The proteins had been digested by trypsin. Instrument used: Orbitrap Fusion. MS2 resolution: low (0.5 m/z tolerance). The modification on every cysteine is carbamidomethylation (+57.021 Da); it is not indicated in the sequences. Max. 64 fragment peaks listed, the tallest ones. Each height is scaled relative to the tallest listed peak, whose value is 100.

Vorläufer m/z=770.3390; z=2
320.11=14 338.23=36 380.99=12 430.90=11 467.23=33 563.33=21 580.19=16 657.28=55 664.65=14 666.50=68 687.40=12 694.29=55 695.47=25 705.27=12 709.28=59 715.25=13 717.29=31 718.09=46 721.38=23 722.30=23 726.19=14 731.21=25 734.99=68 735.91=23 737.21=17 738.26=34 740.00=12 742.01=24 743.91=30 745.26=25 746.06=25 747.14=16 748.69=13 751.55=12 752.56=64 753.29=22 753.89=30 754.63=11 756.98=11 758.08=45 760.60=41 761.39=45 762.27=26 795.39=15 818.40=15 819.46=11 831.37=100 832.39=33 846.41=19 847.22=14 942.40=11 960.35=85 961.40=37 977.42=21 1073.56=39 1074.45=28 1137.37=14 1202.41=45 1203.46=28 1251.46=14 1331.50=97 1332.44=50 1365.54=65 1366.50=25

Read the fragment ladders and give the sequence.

The precursor ion at m/z 770.3390 carries charge 2+, so its neutral mass is 1538.663 Da.

y ions: C-terminus first, starting mass water plus a proton (19.018):
y ion 563.33: +544.31 = a stretch of undetermined residues
y ion 694.29: +130.96 = M
y ion 831.37: +137.08 = H
y ion 960.35: +128.98 = E
y ion 1073.56: +113.21 = L/I
y ion 1202.41: +128.85 = E
y ion 1331.50: +129.09 = E
Subtracting the last y ion from MH+: 208.17 = a gap, perhaps A + H

b series read N-terminus first; origin at a proton (1.007):
b ion 338.23: +337.22 = a stretch of undetermined residues
b ion 467.23: +129.00 = E
b ion 580.19: +112.96 = L/I
b ion 709.28: +129.09 = E
b ion 846.41: +137.13 = H
b ion 977.42: +131.01 = M
b ion 1137.37: +159.95 = C(+57.02)
b ion 1365.54: +228.17 = a gap, perhaps D + L/I, or E + V, or M + P, or N + N
MH+ less water exceeds the last b ion by 156.12, corresponding to R

From these steps alone: {208.17}EELEHMC{228.17}R. Leu and Ile weigh the same, so both are written L.

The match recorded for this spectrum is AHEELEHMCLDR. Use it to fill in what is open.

208.17 Da is AH, whose residues add up to 208.096.
228.17 Da is LD, whose residues add up to 228.111.
Its calculated mass is 1538.661 Da, and the precursor gives 1538.663.

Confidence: 0.99
Annotated peaks: 563.33 y4, 694.29 y5, 831.37 y6, 960.35 y7, 1073.56 y8, 1202.41 y9, 1331.50 y10, 666.50 y10(2+), 734.99 y11(2+), 338.23 b3, 467.23 b4, 580.19 b5, 709.28 b6, 846.41 b7, 977.42 b8, 1137.37 b9, 1365.54 b11, 942.40 y7-H2O, 320.11 b3-H2O, 818.40 a7, 761.39 p-H2O(2+), 695.47 y5 iso1, 832.39 y6 iso1, 961.40 y7 iso1, 1074.45 y8 iso1, 1203.46 y9 iso1, 1332.44 y10 iso1, 1366.50 b11 iso1